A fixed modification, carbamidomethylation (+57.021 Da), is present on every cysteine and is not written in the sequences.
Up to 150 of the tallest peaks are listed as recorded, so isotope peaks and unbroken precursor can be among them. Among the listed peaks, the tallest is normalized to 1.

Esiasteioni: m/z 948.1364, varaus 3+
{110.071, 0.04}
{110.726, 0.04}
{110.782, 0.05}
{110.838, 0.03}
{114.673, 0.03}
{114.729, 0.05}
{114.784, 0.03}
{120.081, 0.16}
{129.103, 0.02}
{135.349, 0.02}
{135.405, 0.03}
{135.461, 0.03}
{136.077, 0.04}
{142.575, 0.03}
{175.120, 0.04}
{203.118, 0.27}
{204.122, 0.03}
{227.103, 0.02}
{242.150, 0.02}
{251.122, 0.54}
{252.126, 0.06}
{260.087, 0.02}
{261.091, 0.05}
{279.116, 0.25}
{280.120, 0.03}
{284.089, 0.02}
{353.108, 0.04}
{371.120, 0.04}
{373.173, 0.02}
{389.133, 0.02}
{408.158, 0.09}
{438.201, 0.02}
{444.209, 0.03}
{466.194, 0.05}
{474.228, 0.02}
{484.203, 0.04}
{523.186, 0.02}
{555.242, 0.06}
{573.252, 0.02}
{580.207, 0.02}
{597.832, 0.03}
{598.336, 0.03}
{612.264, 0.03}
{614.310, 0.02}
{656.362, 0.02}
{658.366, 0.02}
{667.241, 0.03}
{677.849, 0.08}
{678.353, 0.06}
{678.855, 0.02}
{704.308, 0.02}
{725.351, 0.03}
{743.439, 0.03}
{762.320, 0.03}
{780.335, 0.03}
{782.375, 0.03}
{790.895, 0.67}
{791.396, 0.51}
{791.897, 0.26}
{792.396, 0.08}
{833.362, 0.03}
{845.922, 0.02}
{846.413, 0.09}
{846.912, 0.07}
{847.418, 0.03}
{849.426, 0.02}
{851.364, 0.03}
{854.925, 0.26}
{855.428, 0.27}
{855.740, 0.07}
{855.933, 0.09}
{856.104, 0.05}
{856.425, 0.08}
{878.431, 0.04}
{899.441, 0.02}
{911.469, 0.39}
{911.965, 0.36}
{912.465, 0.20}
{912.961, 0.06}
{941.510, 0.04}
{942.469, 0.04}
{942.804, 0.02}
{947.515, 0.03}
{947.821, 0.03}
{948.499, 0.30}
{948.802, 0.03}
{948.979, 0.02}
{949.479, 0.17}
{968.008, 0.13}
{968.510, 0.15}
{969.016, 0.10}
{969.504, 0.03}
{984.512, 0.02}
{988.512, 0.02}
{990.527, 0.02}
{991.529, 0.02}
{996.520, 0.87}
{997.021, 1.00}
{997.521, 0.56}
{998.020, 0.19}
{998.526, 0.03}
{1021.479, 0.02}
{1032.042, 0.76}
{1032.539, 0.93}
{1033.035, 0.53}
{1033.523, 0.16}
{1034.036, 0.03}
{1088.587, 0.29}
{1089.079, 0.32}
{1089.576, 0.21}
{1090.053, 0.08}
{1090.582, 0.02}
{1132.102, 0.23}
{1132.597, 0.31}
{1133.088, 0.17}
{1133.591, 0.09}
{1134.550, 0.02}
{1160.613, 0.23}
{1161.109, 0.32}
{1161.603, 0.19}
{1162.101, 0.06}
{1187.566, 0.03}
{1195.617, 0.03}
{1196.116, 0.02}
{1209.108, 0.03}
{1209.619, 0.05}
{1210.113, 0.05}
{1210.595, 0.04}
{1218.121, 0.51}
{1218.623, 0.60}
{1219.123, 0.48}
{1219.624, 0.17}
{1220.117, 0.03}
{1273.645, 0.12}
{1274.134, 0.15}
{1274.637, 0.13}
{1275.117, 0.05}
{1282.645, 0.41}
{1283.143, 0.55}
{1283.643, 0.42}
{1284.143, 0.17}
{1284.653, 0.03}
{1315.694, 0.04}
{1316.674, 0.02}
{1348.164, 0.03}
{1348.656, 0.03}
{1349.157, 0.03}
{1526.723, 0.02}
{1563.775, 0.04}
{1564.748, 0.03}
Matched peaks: 175.120: y1 +R; 658.366: y5; 941.510: y7 +PW; 597.832: y9²⁺ +PR; 677.849: y10²⁺ +C; 790.895: y12²⁺ +PE; 854.925: y13²⁺ +Q; 911.469: y14²⁺ +L; 968.008: y15²⁺ +L; 996.520: y16²⁺ +G; 1032.042: y17²⁺ +A; 1088.587: y18²⁺ +L; 1132.102: y19²⁺ +S; 1160.613: y20²⁺ +G; 1218.121: y21²⁺ +N[Deamidated]; 1282.645: y22²⁺ +E; 855.428: y22³⁺; 1348.164: y23²⁺ +M; 279.116: b2 +FM; 408.158: b3 +E; 523.186: b4 +N[Deamidated]; 580.207: b5 +G; 667.241: b6 +S; 780.335: b7 +L; 851.364: b8 +A; 1021.479: b10 +GL; 1134.550: b11 +L; 1563.775: y12-NH3; 782.375: y12-NH3²⁺; 845.922: y13-H2O²⁺; 846.413: y13-NH3²⁺; 1209.108: y21-H2O²⁺; 1209.619: y21-NH3²⁺; 1273.645: y22-H2O²⁺; 762.320: b7-H2O; 833.362: b8-H2O; 251.122: a2; 942.469: p-NH3³⁺; 227.103: int. PE; 242.150: int. LQ; 260.087: int. N[Deamidated]GS; 261.091: int. ME; 373.173: int. N[Deamidated]GSL; 389.133: int. EN[Deamidated]GS; 120.081: imm. F; 252.126: a2 isotope; 280.120: b2 isotope; 598.336: y9²⁺ isotope; 678.353: y10²⁺ isotope; 678.855: y10²⁺ 2nd isotope; 791.396: y12²⁺ isotope; 791.897: y12²⁺ 2nd isotope; 792.396: y12²⁺ 3rd isotope; 846.912: y13-NH3²⁺ isotope; 847.418: y13-NH3²⁺ 2nd isotope; 911.965: y14²⁺ isotope; 912.465: y14²⁺ 2nd isotope; 912.961: y14²⁺ 3rd isotope; 942.804: p-NH3³⁺ isotope; 968.510: y15²⁺ isotope; 969.016: y15²⁺ 2nd isotope; 997.021: y16²⁺ isotope; 997.521: y16²⁺ 2nd isotope; 998.020: y16²⁺ 3rd isotope; 1032.539: y17²⁺ isotope; 1033.035: y17²⁺ 2nd isotope; 1132.597: y19²⁺ isotope; 1161.109: y20²⁺ isotope; 1161.603: y20²⁺ 2nd isotope; 1162.101: y20²⁺ 3rd isotope; 1210.113: y21-NH3²⁺ isotope; 1218.623: y21²⁺ isotope; 1219.123: y21²⁺ 2nd isotope; 1219.624: y21²⁺ 3rd isotope; 1283.143: y22²⁺ isotope; 1283.643: y22²⁺ 2nd isotope; 1284.143: y22²⁺ 3rd isotope; 1348.656: y23²⁺ isotope; 1349.157: y23²⁺ 2nd isotope
Candidate: FMEN[Deamidated]GSLAGLLQPECPRPWPLLCR (confidence 99%)
Mods: deamidation on N4
Formula: C126H196N34O35S3
Error: +3.8 ppm
Share of listed intensity explained: 80%
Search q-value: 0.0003
Species: Mus musculus
Order not fixed by the main ion series: P13-E14, P16-R17, P18-W19, P20-C23

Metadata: Taxon: Mus musculus. Recorded for this sample: material: primary myoblasts; genotype: floxed control (Tnf flox); time: 2 days differentiation; extract: cytoplasmic protein fraction. Digest: trypsin. Instrument: Orbitrap Exploris 480; fragmentation: HCD.